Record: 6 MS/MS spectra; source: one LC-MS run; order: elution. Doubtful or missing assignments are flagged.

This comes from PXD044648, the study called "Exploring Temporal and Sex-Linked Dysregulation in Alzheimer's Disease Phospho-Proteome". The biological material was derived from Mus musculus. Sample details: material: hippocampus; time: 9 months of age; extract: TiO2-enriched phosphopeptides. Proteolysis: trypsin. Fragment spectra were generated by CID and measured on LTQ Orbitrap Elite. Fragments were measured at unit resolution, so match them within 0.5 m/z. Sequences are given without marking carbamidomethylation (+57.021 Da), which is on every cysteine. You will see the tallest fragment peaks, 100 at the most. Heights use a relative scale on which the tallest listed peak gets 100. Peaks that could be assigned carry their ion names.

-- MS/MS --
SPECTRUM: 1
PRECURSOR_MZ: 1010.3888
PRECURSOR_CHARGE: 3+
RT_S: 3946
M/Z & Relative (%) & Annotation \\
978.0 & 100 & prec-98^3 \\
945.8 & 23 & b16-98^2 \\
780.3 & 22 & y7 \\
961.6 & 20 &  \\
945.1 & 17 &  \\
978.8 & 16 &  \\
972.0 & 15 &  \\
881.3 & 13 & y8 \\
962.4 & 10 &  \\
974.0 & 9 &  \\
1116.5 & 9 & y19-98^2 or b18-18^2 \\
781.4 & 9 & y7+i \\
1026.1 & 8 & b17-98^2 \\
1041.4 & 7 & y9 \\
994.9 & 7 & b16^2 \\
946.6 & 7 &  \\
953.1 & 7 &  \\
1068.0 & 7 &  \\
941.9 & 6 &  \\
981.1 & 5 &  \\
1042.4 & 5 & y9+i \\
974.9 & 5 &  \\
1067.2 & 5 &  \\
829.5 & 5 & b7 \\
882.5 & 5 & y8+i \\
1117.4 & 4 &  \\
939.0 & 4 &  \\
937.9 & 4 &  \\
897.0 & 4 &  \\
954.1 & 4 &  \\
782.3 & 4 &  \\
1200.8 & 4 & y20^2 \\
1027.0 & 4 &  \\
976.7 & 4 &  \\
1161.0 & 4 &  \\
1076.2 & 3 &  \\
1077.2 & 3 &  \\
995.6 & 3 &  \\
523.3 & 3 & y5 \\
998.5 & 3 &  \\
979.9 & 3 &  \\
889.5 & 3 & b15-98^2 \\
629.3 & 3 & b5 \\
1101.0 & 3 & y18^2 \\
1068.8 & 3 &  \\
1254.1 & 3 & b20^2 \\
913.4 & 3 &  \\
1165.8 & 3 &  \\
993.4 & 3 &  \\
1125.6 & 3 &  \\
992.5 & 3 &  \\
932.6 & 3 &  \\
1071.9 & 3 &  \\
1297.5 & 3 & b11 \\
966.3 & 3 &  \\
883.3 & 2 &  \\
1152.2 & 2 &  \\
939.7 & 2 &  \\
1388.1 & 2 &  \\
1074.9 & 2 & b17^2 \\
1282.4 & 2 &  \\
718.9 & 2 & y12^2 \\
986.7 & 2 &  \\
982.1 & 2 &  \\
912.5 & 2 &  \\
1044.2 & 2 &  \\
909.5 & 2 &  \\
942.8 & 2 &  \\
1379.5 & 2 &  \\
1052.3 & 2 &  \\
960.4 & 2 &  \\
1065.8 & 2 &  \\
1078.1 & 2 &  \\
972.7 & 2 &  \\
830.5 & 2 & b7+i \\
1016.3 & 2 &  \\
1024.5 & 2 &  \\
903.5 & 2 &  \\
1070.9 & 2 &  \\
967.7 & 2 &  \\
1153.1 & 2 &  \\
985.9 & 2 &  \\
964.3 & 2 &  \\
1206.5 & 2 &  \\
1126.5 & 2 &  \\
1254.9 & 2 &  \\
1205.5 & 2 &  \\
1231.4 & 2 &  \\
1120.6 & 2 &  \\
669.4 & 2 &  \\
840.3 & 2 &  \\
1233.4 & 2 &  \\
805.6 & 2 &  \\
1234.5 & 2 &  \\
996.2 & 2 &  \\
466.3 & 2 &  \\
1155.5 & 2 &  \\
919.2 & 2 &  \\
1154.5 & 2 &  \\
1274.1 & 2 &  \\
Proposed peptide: VRPYIAEGES[Phospho]DT[Phospho]DS[Phospho]DLCTPCGPPPR (80%)
Measured neutral mass: 3028.145 Da

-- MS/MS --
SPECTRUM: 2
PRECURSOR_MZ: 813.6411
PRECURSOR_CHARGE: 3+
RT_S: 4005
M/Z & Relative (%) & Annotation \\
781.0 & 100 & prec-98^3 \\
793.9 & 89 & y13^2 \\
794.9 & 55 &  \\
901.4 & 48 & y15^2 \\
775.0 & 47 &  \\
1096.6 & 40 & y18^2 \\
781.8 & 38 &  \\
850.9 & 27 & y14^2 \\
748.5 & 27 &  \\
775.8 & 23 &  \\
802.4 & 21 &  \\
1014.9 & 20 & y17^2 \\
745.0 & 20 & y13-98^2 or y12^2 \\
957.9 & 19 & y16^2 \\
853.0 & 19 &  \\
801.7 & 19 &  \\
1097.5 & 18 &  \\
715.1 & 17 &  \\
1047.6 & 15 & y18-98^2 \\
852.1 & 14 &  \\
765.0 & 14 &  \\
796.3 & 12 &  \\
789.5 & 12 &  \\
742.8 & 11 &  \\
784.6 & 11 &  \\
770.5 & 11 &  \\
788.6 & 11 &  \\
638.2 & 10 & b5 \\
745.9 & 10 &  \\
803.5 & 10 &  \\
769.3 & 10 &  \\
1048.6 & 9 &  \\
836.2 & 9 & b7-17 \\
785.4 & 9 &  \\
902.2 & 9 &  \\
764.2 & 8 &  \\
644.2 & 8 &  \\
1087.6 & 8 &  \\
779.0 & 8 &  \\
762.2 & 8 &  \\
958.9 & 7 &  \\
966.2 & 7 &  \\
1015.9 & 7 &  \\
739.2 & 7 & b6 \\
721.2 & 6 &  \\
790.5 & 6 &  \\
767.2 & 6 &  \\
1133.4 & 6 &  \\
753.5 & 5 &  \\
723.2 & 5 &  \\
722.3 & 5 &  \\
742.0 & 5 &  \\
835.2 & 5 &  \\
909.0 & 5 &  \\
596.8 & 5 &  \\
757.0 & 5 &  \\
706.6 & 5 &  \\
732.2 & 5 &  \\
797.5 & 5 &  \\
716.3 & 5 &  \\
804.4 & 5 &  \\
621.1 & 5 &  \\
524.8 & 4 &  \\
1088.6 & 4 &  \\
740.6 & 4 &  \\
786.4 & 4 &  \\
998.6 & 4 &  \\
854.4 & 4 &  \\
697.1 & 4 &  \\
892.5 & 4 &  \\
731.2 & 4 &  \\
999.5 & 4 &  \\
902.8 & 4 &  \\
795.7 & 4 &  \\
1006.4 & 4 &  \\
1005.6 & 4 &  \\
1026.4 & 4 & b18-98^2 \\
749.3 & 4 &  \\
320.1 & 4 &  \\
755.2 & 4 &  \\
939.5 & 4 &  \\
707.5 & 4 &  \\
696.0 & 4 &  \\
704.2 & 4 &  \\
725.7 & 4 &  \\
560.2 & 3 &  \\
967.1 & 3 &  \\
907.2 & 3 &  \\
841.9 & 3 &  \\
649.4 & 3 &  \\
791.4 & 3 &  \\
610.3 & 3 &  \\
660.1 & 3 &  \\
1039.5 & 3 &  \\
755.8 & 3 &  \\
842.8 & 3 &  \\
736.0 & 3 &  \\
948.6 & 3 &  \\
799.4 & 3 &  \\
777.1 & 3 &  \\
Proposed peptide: SCYNLTNPSDS[Phospho]GRGS[Phospho]S[Phospho]LLDR (60%); or SCYNLTNPS[Phospho]DSGRGS[Phospho]S[Phospho]LLDR (25%)
The fragments leave the site open.
Measured neutral mass: 2437.901 Da

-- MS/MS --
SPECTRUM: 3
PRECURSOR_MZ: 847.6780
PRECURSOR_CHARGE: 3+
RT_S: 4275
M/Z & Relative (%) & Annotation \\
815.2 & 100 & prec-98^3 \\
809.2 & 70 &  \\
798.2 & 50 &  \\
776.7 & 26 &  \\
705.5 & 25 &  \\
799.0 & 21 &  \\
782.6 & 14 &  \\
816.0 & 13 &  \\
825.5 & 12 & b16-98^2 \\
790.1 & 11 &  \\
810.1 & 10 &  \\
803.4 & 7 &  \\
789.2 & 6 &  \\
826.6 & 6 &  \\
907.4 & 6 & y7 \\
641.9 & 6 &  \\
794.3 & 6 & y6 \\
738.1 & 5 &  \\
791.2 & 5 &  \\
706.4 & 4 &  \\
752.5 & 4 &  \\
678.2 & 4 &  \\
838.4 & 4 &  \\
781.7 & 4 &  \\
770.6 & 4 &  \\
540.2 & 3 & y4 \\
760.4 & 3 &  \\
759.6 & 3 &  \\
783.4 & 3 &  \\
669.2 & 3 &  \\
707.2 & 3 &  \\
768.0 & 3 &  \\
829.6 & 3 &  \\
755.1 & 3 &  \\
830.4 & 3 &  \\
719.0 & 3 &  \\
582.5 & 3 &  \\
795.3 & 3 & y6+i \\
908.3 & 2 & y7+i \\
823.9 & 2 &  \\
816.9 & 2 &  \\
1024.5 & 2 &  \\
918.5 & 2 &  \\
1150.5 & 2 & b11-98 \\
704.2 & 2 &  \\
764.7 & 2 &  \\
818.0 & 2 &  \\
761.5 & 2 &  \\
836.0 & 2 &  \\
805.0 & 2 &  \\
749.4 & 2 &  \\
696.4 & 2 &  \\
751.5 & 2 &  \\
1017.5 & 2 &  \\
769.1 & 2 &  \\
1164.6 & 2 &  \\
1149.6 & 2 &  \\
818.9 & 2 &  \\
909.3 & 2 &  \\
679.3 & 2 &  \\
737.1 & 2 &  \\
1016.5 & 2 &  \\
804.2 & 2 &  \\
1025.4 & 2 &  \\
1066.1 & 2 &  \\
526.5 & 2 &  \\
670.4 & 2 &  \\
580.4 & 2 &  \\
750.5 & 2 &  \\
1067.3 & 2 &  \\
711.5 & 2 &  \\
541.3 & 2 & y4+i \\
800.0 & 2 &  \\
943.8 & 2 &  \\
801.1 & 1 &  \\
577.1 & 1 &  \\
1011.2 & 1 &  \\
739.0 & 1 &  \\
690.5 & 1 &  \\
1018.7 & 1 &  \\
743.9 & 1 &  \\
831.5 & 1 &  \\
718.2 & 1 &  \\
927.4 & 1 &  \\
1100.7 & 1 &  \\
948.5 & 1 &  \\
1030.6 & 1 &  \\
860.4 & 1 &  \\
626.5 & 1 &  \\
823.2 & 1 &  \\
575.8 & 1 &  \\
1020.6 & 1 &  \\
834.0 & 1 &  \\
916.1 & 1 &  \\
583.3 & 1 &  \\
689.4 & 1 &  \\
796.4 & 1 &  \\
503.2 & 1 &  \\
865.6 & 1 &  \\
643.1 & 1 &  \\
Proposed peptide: RSS[Phospho]AGS[Phospho]LESNVEGSIISS[Phospho]PHMR (20%); or RS[Phospho]SAGS[Phospho]LESNVEGSIISS[Phospho]PHMR (20%); or RS[Phospho]S[Phospho]AGSLESNVEGSIISS[Phospho]PHMR (15%); or RSS[Phospho]AGSLES[Phospho]NVEGSIISS[Phospho]PHMR (15%)
The fragments leave the site open.
Measured neutral mass: 2540.012 Da

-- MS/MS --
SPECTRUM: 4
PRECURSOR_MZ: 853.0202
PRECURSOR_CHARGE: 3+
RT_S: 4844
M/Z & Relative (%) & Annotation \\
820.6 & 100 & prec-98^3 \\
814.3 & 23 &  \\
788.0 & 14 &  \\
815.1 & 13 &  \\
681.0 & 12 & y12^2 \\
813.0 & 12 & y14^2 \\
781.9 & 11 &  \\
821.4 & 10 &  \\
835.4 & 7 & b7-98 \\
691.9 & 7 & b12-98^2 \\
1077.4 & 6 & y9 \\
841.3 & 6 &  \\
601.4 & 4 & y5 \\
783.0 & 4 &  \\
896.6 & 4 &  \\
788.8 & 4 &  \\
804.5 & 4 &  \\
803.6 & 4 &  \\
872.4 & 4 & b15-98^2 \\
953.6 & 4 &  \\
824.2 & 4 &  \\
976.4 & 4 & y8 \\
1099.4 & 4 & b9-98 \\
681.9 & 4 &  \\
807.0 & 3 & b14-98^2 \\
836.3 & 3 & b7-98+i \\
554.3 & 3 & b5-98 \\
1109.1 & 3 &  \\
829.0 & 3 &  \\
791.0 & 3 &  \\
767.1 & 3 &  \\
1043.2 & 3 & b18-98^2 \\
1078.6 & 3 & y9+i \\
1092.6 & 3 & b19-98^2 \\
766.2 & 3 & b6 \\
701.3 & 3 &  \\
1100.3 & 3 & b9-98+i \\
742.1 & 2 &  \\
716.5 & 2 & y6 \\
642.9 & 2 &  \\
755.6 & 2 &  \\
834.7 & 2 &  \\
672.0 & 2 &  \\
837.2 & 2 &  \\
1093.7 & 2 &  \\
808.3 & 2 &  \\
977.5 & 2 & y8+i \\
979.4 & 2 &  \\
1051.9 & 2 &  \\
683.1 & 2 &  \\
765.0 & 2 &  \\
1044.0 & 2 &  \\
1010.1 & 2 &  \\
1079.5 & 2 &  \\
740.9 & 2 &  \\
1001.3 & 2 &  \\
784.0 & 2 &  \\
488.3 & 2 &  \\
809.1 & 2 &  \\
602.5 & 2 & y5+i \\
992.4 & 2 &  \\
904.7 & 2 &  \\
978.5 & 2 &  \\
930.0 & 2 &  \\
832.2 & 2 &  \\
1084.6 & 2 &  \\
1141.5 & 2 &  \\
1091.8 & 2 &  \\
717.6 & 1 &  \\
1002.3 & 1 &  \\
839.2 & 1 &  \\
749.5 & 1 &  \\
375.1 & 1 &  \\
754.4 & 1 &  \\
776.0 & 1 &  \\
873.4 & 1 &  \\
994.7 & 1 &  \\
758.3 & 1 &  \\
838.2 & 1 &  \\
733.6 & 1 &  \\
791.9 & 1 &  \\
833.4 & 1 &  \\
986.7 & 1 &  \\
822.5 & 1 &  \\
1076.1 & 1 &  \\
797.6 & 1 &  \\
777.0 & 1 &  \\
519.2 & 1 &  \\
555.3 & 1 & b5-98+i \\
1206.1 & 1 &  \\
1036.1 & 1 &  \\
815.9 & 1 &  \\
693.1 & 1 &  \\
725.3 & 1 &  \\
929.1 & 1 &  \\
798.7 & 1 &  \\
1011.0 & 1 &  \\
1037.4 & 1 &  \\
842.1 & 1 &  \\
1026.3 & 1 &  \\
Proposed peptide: S[Phospho]RQSLNS[Phospho]PS[Phospho]PGETEMDLLVTR (50%); or SRQS[Phospho]LNS[Phospho]PS[Phospho]PGETEMDLLVTR (45%)
The fragments leave the site open.
Measured neutral mass: 2556.039 Da

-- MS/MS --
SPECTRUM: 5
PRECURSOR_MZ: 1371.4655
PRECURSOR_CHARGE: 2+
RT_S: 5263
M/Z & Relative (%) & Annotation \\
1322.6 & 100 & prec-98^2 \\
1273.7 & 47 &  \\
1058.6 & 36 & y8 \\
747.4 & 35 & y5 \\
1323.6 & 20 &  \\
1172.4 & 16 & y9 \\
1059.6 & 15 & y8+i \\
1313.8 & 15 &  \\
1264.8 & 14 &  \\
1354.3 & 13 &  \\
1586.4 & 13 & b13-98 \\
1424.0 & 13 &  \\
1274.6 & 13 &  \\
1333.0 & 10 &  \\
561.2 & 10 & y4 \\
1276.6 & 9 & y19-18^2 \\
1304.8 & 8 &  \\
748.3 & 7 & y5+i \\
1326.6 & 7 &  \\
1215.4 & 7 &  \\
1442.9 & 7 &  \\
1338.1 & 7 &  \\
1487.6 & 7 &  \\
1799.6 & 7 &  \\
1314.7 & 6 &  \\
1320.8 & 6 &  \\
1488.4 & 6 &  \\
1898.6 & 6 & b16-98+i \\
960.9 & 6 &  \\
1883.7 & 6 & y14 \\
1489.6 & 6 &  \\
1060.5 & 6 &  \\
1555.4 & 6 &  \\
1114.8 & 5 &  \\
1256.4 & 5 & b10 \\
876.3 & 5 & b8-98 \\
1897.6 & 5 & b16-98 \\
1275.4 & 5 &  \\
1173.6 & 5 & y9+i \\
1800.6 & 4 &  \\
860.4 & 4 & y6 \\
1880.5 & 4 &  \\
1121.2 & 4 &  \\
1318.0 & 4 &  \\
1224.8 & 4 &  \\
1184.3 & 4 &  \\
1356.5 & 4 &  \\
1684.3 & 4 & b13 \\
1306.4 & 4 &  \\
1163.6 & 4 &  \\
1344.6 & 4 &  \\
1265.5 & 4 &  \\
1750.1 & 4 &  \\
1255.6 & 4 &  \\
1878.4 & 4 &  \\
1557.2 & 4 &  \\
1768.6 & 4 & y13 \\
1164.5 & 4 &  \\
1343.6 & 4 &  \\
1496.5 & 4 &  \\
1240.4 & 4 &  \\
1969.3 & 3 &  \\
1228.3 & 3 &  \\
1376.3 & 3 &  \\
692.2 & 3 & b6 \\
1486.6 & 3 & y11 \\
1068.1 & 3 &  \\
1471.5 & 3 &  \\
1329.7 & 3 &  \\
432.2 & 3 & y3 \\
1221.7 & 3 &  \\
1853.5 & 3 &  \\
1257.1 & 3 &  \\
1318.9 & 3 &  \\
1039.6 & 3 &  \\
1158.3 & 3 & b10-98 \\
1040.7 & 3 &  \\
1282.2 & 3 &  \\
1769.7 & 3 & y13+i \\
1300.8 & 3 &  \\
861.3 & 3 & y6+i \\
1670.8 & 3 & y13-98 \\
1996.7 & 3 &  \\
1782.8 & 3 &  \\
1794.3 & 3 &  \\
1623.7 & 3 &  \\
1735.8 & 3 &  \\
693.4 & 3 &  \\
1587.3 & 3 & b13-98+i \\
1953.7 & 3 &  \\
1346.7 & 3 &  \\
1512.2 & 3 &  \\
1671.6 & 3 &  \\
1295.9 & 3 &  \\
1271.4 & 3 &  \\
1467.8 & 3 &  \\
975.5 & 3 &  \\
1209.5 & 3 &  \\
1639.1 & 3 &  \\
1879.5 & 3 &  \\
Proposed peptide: GDEDFQS[Phospho]DS[Phospho]DS[Phospho]FNPTLWEEQR (90%)
Modifications: phosphorylation on S7, phosphorylation on S9 and phosphorylation on S11
Share of listed intensity explained: 43%
Measured neutral mass: 2740.916 Da

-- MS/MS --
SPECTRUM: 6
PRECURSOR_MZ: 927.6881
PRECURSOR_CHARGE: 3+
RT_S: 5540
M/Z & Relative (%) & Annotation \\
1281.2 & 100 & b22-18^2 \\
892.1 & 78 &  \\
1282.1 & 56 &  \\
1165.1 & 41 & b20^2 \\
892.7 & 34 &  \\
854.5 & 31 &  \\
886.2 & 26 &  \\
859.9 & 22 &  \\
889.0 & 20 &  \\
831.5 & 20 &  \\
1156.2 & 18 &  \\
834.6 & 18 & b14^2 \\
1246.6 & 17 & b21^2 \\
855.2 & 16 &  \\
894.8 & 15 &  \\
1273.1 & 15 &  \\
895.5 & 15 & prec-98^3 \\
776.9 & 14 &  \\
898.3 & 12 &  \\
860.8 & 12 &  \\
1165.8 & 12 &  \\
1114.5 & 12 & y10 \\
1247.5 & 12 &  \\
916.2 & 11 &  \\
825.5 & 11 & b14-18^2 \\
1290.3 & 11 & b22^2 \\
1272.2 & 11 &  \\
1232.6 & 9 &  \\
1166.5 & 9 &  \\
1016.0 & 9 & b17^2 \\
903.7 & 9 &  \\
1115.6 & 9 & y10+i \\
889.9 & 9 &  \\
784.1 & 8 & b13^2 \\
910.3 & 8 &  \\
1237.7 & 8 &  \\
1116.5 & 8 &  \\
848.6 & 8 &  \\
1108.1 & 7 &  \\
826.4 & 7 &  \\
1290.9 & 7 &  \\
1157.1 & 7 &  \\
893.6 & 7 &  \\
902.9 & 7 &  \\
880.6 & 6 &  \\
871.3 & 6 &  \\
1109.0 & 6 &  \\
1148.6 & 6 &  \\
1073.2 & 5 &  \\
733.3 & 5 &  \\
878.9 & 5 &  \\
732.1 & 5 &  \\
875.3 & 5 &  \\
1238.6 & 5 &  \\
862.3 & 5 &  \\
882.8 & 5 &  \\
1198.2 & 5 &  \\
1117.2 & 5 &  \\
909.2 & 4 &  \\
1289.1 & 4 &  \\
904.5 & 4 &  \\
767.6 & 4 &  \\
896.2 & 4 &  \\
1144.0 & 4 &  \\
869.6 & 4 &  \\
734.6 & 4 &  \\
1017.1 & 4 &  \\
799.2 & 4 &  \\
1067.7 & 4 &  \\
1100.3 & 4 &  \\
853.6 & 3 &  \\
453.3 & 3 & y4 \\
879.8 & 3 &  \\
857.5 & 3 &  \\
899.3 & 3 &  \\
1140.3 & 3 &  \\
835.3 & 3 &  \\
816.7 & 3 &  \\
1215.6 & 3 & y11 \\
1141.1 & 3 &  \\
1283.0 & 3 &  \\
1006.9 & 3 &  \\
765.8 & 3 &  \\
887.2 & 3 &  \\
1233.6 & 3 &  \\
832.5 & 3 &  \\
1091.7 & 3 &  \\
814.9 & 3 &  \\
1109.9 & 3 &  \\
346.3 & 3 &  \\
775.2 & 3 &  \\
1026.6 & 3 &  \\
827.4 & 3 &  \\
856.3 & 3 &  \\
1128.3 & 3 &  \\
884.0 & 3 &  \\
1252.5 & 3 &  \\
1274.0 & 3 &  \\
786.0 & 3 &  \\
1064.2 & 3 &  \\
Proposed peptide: DKEETEGNES[Phospho]S[Phospho]EATS[Phospho]PVNAIYSLA (45%); or DKEET[Phospho]EGNES[Phospho]SEATS[Phospho]PVNAIYSLA (5%); or DKEET[Phospho]EGNESS[Phospho]EATS[Phospho]PVNAIYSLA (5%)
The fragments leave the site open.
Measured neutral mass: 2780.042 Da